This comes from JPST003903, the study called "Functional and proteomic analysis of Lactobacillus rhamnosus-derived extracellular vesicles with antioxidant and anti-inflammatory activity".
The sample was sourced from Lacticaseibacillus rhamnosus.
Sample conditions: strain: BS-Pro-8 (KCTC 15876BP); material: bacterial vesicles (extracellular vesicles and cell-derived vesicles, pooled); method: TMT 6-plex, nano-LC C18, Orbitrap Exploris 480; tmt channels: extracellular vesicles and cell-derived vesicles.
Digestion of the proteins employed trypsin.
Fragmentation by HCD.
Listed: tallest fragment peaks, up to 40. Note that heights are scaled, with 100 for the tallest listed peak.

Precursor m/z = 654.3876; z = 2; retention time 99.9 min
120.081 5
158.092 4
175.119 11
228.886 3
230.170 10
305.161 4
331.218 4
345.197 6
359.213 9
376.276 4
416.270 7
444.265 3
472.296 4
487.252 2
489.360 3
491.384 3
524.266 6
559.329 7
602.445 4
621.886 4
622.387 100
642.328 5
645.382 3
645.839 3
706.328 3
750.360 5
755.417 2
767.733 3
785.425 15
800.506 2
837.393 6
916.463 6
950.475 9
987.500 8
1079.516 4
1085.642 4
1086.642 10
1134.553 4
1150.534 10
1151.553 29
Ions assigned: y1 +K[TMT6plex] at 376.276, y2 +L at 489.360, y3 +I at 602.445, b1 +[TMT6plex]-D at 345.197, b2 +V at 444.265, b4 +M[Oxidation]D at 706.328, y5-CH4SO at 800.506, b4-CH4SO at 642.328, b5-CH4SO at 755.417, a2 at 416.270, prec-CH4SO 2+ at 622.387, prec-H2O 2+ at 645.382, cleaved tag at 230.170
Interpretation: [TMT6plex]-DVM[Oxidation]DILK[TMT6plex]
Confidence: probable, 90%
Calculated monoisotopic mass: 1306.7572 Da
Precursor error: +2.6 ppm
Intensity explained: 46%
Bond coverage: 5 of 6
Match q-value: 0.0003
From protein: N5-carboxyaminoimidazole ribonucleotide synthase (purK, A0A7Y7QFH0)
Residues: 359-365
Organism: Lacticaseibacillus rhamnosus
Further peaks fit a co-eluting peptide: [TMT6plex]-ELSPEMAFR, charge 2, m/z 654.84; its peaks: y1 at 175.119, b2 at 472.296, y4 at 524.266, b3 at 559.329, y6 at 750.360, b5 at 785.425, y7 at 837.393, b6 at 916.463, y8 at 950.475, b7 at 987.500